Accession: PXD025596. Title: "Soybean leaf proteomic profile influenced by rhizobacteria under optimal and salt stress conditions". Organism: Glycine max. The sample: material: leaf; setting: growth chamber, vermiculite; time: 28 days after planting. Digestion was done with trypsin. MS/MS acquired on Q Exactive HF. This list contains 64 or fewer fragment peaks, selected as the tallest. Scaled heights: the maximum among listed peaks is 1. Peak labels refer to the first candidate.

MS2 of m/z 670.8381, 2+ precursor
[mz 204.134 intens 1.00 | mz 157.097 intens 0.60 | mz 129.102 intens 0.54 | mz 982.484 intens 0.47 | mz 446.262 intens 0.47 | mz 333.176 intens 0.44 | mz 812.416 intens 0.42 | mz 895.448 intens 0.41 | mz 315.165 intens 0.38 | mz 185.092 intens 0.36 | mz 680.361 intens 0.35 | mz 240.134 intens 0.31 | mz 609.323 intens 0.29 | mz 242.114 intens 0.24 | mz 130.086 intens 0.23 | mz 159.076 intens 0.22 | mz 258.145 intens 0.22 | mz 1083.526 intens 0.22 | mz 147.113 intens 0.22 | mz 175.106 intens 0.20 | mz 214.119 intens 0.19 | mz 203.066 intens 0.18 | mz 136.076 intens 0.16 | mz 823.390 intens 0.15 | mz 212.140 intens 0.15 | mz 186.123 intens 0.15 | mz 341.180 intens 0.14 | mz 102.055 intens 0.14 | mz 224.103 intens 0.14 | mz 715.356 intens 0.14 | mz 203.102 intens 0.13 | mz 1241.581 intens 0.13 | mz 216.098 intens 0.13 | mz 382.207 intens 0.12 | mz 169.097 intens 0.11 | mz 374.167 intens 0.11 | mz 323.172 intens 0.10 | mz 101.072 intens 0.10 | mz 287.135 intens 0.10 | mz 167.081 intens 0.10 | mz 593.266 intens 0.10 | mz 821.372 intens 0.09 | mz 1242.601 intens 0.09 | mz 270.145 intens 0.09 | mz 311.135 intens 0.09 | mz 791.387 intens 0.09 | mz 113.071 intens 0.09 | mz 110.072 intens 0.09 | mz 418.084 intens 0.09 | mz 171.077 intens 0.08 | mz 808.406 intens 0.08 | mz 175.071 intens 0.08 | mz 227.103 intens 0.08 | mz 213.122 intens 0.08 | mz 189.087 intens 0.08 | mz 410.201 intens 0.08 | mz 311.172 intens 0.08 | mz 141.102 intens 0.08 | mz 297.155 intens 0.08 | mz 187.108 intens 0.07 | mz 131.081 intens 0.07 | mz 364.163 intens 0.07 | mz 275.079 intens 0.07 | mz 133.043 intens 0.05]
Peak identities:
| m/z | ion |
|---|---|
| 147.113 | y1 |
| 204.134 | y2 |
| 333.176 | y3 |
| 446.262 | y4 |
| 609.323 | y5 |
| 680.361 | y6 |
| 895.448 | y8 |
| 982.484 | y9 |
| 1083.526 | y10 |
| 157.097 | b2 |
| 258.145 | b3 |
| 130.086 | y1-NH3 |
| 186.123 | y2-H2O |
| 187.108 | y2-NH3 |
| 315.165 | y3-H2O |
| 791.387 | y7-NH3 |
| 240.134 | b3-H2O |
| 341.180 | b4-H2O |
| 129.102 | a2 |
| 131.081 | GT-CO internal |
| 159.076 | GT internal |
| 171.077 | TS-H2O internal |
| 175.071 | SS internal |
| 175.106 | TT-CO internal |
| 185.092 | TT-H2O internal |
| 189.087 | TS internal |
| 203.102 | TT internal |
| 216.098 | SQ internal |
| 287.135 | SQA internal |
| 374.167 | SSQA internal |
| 101.072 | imm Q |
| 102.055 | imm E |
| 136.076 | imm Y |
Interpretation: VGTTSSQAYLEGK
How sure: confident
Mods: none
Precursor mass error: -0.2 ppm
Cleavages seen: 10 of 12
Order taken from the database: V1-G2, S6-Q7